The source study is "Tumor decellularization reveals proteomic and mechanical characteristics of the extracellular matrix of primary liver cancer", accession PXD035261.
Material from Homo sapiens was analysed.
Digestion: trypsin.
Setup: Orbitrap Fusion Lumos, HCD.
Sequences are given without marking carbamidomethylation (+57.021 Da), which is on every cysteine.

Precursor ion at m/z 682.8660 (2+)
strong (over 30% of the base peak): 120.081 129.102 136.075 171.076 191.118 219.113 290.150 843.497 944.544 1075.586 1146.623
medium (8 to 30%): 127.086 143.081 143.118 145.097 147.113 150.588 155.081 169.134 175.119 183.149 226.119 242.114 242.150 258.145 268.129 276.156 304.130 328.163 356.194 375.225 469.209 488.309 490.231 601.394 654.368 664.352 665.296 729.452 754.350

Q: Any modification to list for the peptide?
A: The answer is no.

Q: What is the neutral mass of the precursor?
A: First m/z − 1.00728, then × 2: 1363.717 Da.

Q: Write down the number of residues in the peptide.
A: 12 residues.

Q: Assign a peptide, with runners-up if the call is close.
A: {"AFAMTNQILVEK": "secure, 99%"}

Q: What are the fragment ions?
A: {"immonium F": 120.081, "y1-H2O": 129.102, "y1": 147.113, "a2": 191.118, "b2": 219.113, "int. QI": 242.150, "y2-H2O": 258.145, "y2": 276.156, "b3": 290.150, "int. NQI": 356.194, "y3": 375.225, "y4": 488.309, "y5": 601.394, "y6": 729.452, "y7": 843.497, "y8": 944.544, "y9": 1075.586, "y10": 1146.623}

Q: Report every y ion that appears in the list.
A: y1, y2, y3, y4, y5, y6, y7, y8, y9 and y10.

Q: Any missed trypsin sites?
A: None present.